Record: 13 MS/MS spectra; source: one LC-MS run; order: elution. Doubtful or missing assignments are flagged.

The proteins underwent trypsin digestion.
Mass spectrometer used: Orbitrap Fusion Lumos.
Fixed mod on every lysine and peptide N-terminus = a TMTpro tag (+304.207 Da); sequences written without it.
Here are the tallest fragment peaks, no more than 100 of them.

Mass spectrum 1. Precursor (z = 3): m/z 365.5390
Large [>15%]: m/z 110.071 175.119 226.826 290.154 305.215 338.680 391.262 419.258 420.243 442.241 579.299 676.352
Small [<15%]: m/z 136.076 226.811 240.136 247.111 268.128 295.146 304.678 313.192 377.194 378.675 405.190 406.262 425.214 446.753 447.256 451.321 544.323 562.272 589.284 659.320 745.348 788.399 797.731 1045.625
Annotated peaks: 175.119: y(1) +R, 442.241: y(4) +N[-17.0265]AV, 579.299: y(5) +H, 290.154: y(5)(2+), 676.352: y(6) +P, 338.680: y(6)(2+), 419.258: b(1) +N, 425.214: y(4)-17, 562.272: y(5)-17, 659.320: y(6)-17, 391.262: a(1), 268.128: internal N[-17.0265]AV, 405.190: internal HN[-17.0265]AV, 110.071: imm H, 305.215: whole tag
First choice: NPHN[-17.0265]AVR - about even
Observed mass: 1093.595 Da

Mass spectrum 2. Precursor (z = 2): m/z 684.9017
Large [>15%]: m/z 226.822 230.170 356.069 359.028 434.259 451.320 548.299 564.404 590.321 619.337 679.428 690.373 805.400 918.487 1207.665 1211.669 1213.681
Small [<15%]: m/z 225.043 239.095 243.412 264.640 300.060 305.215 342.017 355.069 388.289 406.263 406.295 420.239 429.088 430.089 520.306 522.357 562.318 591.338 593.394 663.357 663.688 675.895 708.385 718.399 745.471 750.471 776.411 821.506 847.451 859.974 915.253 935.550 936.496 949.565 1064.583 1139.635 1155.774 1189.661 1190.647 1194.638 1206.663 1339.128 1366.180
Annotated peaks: 451.320: y(1) +K, 564.404: y(2) +I, 679.428: y(3) +N[+0.9840], 750.471: y(4) +A, 821.506: y(5) +A, 935.550: y(6) +N, 434.259: b(1) +E, 548.299: b(2) +N, 619.337: b(3) +A, 690.373: b(4) +A, 805.400: b(5) +N[+0.9840], 918.487: b(6) +I, 406.263: a(1), 520.306: a(2), 591.338: a(3), 675.895: p-18(2+), 305.215: whole tag
First choice: ENAAN[+0.9840]IK - almost certain
Elemental formula: C47[13C]14H103N11[15N]4O19
Theoretical neutral mass: 1367.7906 Da
Backbone bonds with an ion: 6 of 6
Observed mass: 1367.789 Da
Order not fixed by the main ion series: none

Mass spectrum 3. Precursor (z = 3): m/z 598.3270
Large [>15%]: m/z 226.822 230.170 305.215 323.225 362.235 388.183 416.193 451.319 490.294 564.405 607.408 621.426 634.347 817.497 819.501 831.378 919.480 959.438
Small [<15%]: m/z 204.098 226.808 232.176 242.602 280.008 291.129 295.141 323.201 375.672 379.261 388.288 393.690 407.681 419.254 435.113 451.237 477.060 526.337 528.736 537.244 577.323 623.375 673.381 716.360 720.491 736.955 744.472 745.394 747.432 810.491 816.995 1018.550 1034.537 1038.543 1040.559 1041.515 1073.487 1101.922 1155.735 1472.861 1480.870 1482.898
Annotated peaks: 451.319: y(1) +K, 564.405: y(2) +I, 621.426: y(3) +G, 720.491: y(4) +V, 362.235: b(1) +G, 490.294: b(2) +Q, 716.360: b(4) +N[-17.0265]E, 831.378: b(5) +D, 959.438: b(6) +Q, 1073.487: b(7) +N, 305.215: whole tag
First choice: GQN[-17.0265]EDQNVGIK - more likely than not
Observed mass: 1791.959 Da

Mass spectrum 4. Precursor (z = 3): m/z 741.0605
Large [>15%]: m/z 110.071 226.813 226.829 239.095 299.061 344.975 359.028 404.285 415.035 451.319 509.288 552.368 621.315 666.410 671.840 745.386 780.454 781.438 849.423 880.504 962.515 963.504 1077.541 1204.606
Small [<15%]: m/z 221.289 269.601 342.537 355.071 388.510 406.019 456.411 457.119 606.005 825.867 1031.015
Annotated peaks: 451.319: y(1) +K, 552.368: y(2) +T, 666.410: y(3) +N, 781.438: y(4) +N[+0.9840], 880.504: y(5) +V, 509.288: y(6)(2+) +H, 621.315: b(3) +NSD, 849.423: b(5) +LD, 962.515: b(6) +I, 1204.606: b(8) +NQ, 110.071: imm H
First choice: NSDLDINQHVN[+0.9840]NTK - highly likely / NSDLDINQHVNN[+0.9840]TK - less likely
The site of the modification is ambiguous.
Elemental formula: C81[13C]14H155N23[15N]4O33
Theoretical neutral mass: 2220.1632 Da
Backbone bonds with an ion: 9 of 13
Protein's organism: Bdellovibrio bacteriovorus
Observed mass: 2220.160 Da
Order not fixed by the main ion series: N1-D3, L4-D5, N7-Q8

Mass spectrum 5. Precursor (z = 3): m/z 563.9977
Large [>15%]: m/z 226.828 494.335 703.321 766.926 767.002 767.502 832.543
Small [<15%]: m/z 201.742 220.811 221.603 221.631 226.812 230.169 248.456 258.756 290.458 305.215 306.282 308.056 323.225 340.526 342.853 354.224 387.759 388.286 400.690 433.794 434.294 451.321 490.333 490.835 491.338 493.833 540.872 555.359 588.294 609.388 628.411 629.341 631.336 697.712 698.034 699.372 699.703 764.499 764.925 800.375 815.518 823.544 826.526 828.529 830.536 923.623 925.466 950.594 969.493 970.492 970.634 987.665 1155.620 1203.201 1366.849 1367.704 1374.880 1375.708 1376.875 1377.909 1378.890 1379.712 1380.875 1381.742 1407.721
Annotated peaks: 451.321: y(1) +K, 987.665: y(6), 494.335: y(6)(2+), 588.294: b(3) +N[-17.0265]GE, 703.321: b(4) +D, 800.375: b(5) +P, 434.294: y(1)-17, 387.759: y(4)-17(2+), 970.634: y(6)-17, 305.215: whole tag
First choice: N[-17.0265]GEDPVAIRK - about even
Observed mass: 1688.971 Da

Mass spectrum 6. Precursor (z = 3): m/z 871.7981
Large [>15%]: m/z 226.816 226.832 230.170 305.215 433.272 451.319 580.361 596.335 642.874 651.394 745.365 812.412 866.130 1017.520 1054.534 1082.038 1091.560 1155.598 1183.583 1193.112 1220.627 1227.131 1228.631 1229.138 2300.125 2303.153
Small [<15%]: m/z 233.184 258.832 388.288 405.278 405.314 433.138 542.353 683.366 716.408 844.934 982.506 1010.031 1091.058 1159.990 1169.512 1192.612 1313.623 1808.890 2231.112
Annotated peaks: 451.319: y(1) +K, 580.361: y(2) +E, 651.394: y(3) +A, 542.353: y(4)(2+) +K, 1091.058: y(12)(2+), 433.272: b(1) +Q, 596.335: b(2) +Y, 683.366: b(3) +S, 812.412: b(4) +E, 1054.534: b(6) +LE, 1183.583: b(7) +E, 1017.520: b(11)(2+), 1082.038: b(12)(2+) +E, 642.874: y(5)-17(2+), 405.278: a(1), 866.130: p-17(3+), 305.215: whole tag, 1091.560: y(12)(2+)+i
First choice: QYSELEEEW[+31.9898]KAEK - highly likely
Elemental formula: C98[13C]21H184N20[15N]6O38
Theoretical neutral mass: 2612.3791 Da
Backbone bonds with an ion: 10 of 12
Observed mass: 2612.372 Da
Order not fixed by the main ion series: L5-E6, E8-W9

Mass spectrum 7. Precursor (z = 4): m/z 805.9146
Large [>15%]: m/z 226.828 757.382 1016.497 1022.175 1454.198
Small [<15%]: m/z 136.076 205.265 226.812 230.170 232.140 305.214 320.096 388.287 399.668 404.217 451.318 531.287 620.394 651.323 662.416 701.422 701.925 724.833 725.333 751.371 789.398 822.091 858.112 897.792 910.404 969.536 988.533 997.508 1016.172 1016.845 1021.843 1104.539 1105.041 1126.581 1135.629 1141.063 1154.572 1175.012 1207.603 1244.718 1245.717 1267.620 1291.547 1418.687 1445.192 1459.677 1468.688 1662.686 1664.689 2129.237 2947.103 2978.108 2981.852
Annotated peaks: 232.140: y(2) +GR, 531.287: y(5) +GIE, 757.382: y(7) +PE, 969.536: y(9) +LV, 701.422: y(10)(2+) +K, 1207.603: y(19)(2+), 651.323: b(4), 404.217: b(5)(2+) +R, 724.833: b(10)(2+), 910.404: b(14)(2+), 751.371: b(15)(3+) +K, 822.091: b(17)(3+) +LV, 1016.172: b(23)(3+), 136.076: imm Y, 305.214: whole tag, 701.925: y(10)(2+)+i, 725.333: b(10)(2+)+i
First choice: GSSDRYFQ[+0.9840]SDNAADKLVPEGIEGR - more likely than not / GSSDRYFQSDN[+0.9840]AADKLVPEGIEGR - less likely
The site of the modification is ambiguous.
Observed mass: 3219.629 Da

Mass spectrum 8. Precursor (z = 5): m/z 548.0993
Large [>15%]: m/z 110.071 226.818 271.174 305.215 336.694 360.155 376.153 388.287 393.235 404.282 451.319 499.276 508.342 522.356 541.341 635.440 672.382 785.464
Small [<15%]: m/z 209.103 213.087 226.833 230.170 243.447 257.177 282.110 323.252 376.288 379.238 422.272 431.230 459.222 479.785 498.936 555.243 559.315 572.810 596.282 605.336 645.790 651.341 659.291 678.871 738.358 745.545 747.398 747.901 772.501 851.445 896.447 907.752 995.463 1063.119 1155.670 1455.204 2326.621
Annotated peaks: 451.319: y(1) +K, 522.356: y(2) +A, 635.440: y(3) +I, 772.501: y(4) +H, 422.272: y(5)(2+) +A, 479.785: y(6)(2+) +N[+0.9840], 605.336: y(8)(2+) +NH, 678.871: y(9)(2+) +F, 747.398: y(10)(2+) +H, 651.341: y(14)(3+), 404.282: b(1) +V, 541.341: b(2) +H, 271.174: b(2)(2+), 672.382: b(3) +M, 336.694: b(3)(2+), 785.464: b(4) +L, 393.235: b(4)(2+), 499.276: b(6)(2+) +PD, 572.810: b(7)(2+) +F, 376.288: a(1), 209.103: internal AH, 213.087: internal PD, 360.155: internal PDF, 459.222: internal PDFV, 596.282: internal PDFVH, 110.071: imm H, 305.215: whole tag
First choice: VHMLPDFVHFNHN[+0.9840]AHIAK - more likely than not / VHMLPDFVHFN[+0.9840]HNAHIAK - less likely
The site of the modification is ambiguous.
Protein's organism: Bdellovibrio bacteriovorus
Observed mass: 2735.460 Da

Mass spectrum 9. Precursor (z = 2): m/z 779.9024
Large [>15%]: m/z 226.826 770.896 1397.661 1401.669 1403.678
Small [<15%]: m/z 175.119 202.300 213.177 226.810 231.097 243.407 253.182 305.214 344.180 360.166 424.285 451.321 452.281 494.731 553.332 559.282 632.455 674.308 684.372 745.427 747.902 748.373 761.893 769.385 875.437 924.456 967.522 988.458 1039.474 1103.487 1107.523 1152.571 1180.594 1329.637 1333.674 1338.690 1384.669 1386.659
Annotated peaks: 175.119: y(1) +R, 875.437: y(7), 1107.523: y(9) +TM, 452.281: b(1) +F, 553.332: b(2) +T, 684.372: b(3) +M, 967.522: b(6) +SPV, 360.166: y(2)-17, 988.458: y(8)-18, 494.731: y(8)-18(2+), 424.285: a(1), 770.896: p-18(2+), 305.214: whole tag
First choice: FTMSPVTNW[+15.9949]R - about even
Observed mass: 1557.790 Da

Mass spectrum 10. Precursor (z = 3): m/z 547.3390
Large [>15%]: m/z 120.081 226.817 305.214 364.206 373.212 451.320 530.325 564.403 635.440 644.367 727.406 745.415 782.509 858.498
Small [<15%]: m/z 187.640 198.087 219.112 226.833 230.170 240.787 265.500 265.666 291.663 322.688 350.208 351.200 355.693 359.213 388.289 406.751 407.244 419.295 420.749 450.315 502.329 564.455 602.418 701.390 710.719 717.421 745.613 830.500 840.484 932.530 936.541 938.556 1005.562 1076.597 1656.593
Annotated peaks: 451.320: y(1) +K, 564.403: y(2) +I, 635.440: y(3) +A, 782.509: y(4) +F, 530.325: b(2) +PQ, 644.367: b(3) +N, 745.415: b(4) +T, 858.498: b(5) +L, 1005.562: b(6) +F, 1076.597: b(7) +A, 727.406: b(4)-18, 840.484: b(5)-18, 502.329: a(2), 717.421: a(4), 830.500: a(5), 219.112: internal FA, 120.081: imm F, 305.214: whole tag
First choice: PQNTLFAIK - almost certain
Elemental formula: C64[13C]14H128N14[15N]4O19
Theoretical neutral mass: 1638.9954 Da
Backbone bonds with an ion: 7 of 8
Observed mass: 1638.995 Da
Order not fixed by the main ion series: P1-Q2

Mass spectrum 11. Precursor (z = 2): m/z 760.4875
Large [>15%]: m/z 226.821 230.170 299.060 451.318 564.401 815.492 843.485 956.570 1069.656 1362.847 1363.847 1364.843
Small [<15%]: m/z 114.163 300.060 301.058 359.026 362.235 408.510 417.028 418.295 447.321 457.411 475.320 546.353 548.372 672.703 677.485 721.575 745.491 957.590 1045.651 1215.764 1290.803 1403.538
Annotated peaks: 451.318: y(1) +K, 564.401: y(2) +I, 677.485: y(3) +L, 1045.651: y(7), 362.235: b(1) +G, 475.320: b(2) +I, 546.353: b(3) +A, 843.485: b(6) +N[-17.0265]SI, 956.570: b(7) +L, 1069.656: b(8) +I, 957.590: y(6)-17, 447.321: a(2), 815.492: a(6)
First choice: GIAN[-17.0265]SILIK - more likely than not
Observed mass: 1518.960 Da

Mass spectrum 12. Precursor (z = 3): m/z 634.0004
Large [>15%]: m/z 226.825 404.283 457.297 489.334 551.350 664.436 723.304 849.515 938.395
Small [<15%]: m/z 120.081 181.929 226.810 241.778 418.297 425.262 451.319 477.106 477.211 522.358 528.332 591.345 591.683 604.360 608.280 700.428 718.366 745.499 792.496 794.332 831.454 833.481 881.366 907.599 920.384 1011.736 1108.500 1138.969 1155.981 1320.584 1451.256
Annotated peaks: 608.280: y(4), 723.304: y(5) +D, 794.332: y(6) +A, 881.366: y(7) +S, 938.395: y(8) +G, 1108.500: y(10) +GL, 404.283: b(1) +V, 551.350: b(2) +F, 664.436: b(3) +L, 792.496: b(4) +Q, 849.515: b(5) +G, 477.211: y(3)-17, 920.384: y(8)-18, 120.081: imm F
First choice: VFLQGLGSADNW[+31.9898]TR - highly likely
Elemental formula: C78[13C]7H131N21[15N]2O26
Theoretical neutral mass: 1898.9811 Da
Backbone bonds with an ion: 10 of 13
Protein's organism: Bdellovibrio bacteriovorus
Observed mass: 1898.979 Da
Order not fixed by the main ion series: N11-R14

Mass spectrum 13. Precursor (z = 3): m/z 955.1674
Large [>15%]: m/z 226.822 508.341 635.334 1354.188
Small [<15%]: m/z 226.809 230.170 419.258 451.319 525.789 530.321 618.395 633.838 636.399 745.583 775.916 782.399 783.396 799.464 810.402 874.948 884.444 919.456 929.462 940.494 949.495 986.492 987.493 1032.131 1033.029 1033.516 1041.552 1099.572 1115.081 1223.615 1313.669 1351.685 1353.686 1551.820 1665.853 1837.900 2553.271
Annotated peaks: nothing assigned
First choice: no reliable match
Observed mass: 2862.480 Da